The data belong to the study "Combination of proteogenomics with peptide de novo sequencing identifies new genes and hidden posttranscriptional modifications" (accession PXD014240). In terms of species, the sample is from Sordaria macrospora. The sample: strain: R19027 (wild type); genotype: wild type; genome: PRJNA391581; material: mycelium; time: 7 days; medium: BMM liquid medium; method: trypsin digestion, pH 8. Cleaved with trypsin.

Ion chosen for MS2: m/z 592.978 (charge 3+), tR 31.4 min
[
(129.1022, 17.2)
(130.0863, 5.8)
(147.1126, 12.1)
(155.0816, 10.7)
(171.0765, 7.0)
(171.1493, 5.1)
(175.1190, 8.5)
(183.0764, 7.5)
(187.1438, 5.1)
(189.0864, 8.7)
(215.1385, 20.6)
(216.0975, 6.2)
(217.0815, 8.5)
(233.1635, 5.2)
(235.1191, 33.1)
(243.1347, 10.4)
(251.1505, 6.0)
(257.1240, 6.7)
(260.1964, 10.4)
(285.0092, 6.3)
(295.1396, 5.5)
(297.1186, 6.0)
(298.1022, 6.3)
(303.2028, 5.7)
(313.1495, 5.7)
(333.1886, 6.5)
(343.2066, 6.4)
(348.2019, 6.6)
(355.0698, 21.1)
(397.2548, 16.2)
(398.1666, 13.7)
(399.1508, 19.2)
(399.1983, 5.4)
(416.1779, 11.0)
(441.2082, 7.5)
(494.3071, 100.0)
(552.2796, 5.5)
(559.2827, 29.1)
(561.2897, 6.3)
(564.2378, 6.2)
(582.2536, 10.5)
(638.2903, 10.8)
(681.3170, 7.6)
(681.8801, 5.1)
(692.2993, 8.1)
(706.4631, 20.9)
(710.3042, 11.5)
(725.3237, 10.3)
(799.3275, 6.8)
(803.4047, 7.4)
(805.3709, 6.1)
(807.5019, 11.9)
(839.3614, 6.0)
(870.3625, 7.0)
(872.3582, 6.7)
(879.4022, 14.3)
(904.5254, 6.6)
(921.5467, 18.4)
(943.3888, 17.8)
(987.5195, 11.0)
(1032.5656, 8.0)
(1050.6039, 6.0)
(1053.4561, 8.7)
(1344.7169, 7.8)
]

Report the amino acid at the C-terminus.
Lysine (K).

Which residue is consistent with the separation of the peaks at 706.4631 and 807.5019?
Subtraction gives 101.0388, which matches the residue mass of threonine (T) (101.0477).

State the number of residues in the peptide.
It contains 16 residues.

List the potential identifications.
QADTPSQQNTIVPHLK
Confidence in the match: 99%
Close rivals: none close

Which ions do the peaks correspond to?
{"y1": 147.1126, "y2": 260.1964, "y3": 397.2548, "y4": 494.3071, "y6": 706.4631, "y7": 807.5019, "y8": 921.5467, "b4": 416.1779, "y1-H2O": 129.1022, "y1-NH3": 130.0863, "y8-NH3": 904.5254, "y12-NH3": 1344.7169, "b2-NH3": 183.0764, "b3-H2O": 297.1186, "b3-NH3": 298.1022, "b4-H2O": 398.1666, "b4-NH3": 399.1508, "b6-H2O": 582.2536, "b7-H2O": 710.3042, "b8-NH3": 839.3614, "b10-H2O": 1053.4561, "int TI-CO": 187.1438, "int DT-CO": 189.0864, "int TI": 215.1385, "int SQ": 216.0975, "int DT": 217.0815, "int PH": 235.1191, "int HL": 251.1505, "int QQ": 257.1240, "int PSQ-H2O": 295.1396, "int PSQ": 313.1495, "int PHL": 348.2019, "int PSQQ": 441.2082}

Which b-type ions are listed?
b4.